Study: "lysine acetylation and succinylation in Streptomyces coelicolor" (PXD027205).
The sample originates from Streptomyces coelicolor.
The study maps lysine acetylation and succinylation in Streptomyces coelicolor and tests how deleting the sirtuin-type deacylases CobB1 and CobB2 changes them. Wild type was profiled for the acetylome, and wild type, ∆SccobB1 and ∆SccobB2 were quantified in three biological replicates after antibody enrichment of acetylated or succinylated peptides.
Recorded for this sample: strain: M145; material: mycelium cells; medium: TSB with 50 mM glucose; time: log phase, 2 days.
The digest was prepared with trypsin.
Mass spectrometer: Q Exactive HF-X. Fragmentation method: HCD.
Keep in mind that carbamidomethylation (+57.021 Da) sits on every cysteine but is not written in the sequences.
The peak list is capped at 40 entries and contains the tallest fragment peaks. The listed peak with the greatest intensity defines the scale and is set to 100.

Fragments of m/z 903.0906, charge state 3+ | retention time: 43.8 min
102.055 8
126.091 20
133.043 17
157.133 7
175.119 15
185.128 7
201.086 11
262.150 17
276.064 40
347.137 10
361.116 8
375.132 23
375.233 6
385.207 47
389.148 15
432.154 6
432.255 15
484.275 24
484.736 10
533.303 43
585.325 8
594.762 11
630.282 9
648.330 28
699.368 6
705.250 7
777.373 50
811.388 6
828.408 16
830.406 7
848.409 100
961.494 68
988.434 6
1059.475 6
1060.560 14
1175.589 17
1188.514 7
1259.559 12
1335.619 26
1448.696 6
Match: VDK(ac)VTNECAEAICDVIAEDTGLSR
Estimated confidence: fairly high
PTMs: acetylation on K3
Molecular formula: C110H183N31O44S2
Monoisotopic mass: 2706.2477 Da
Error: +0.9 ppm
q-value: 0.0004
Protein's organism: Streptomyces coelicolor
Precursor neutral mass: 2706.250 Da
Fragment ions: 848.409 (y8) | 961.494 (y9) | 777.373 (y7) | 385.207 (b3) | 533.303 (y5) | 276.064 (internal CD) | 648.330 (y6) | 1335.619 (y12) | 484.275 (b4) | 375.132 (internal CDV) | 126.091 (imm(K(ac)-17)) | 262.150 (y2) | 133.043 (imm(C(cam))) | 1175.589 (y11) | 828.408 (b7) | 432.255 (y4) | 175.119 (y1) | 389.148 (internal ICD) | 1060.560 (y10) | 1259.559 (b11) | 201.086 (internal AE) | 594.762 (b10(2+)) | 630.282 (b11(2+)) | 102.055 (imm(E)) | 361.116 (internal ECA) | 585.325 (b5) | 1188.514 (b10) | 830.406 (y8-18) | 157.133 (internal AI-28) | 185.128 (internal AI) | 811.388 (b7-17) | 1059.475 (b9) | 988.434 (b8) | 432.154 (internal CAEA) | 375.233 (y3) | 699.368 (b6) | 1448.696 (y13)